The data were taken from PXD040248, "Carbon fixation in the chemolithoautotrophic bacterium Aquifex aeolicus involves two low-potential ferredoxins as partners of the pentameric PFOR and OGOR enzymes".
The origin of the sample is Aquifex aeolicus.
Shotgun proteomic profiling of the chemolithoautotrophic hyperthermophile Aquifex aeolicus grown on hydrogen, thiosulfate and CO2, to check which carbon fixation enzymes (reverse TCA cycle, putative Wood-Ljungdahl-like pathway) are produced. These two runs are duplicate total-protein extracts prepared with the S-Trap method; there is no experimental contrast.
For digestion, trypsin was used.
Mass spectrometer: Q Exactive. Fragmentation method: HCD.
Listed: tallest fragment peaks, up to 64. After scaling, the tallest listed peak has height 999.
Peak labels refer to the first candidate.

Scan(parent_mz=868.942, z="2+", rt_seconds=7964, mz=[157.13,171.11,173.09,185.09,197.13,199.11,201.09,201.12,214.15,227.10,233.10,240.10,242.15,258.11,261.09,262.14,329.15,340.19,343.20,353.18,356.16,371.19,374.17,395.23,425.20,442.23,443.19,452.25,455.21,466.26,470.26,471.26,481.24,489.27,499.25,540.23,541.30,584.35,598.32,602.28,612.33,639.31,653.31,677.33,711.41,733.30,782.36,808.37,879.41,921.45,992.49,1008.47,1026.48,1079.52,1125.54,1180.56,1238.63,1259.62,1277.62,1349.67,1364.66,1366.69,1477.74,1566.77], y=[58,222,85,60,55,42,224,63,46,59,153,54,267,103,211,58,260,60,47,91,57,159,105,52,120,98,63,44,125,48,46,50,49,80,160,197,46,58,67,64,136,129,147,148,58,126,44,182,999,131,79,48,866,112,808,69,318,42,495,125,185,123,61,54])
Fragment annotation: 262.14 [y2] | 425.20 [y3] | 540.23 [y4] | 653.31 [y5] | 782.36 [y6] | 879.41 [y7] | 1026.48 [y8] | 1125.54 [y9] | 1238.63 [y10] | 1366.69 [y11] | 1566.77 [y13] | 171.11 [b2] | 242.15 [b3] | 371.19 [b4] | 499.25 [b5] | 612.33 [b6] | 711.41 [b7] | 1008.47 [y8-H2O] | 1349.67 [y11-NH3] | 353.18 [b4-H2O] | 481.24 [b5-H2O] | 214.15 [a3] | 343.20 [a4] | 471.26 [a5] | 173.09 [AE-CO internal] | 199.11 [PE-CO internal] | 201.09 [AE internal] | 227.10 [PE internal] | 240.10 [EQ-H2O internal] | 258.11 [EQ internal] | 329.15 [AEQ internal] | 340.19 [PEI internal] | 374.17 [FPE internal] | 442.23 [IAEQ internal] | 455.21 [PEID internal] | 470.26 [EQIV internal] | 733.30 [PEIDYD internal]
Sequence: GIAEQIVFPEIDYDK (0.99)
Modified residues: none
Bonds covered: 12 of 14
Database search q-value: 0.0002
Protein match: Large ribosomal subunit protein uL5 (rplE, O67568)
Species: Aquifex aeolicus
Specificity: one end was not made by the enzyme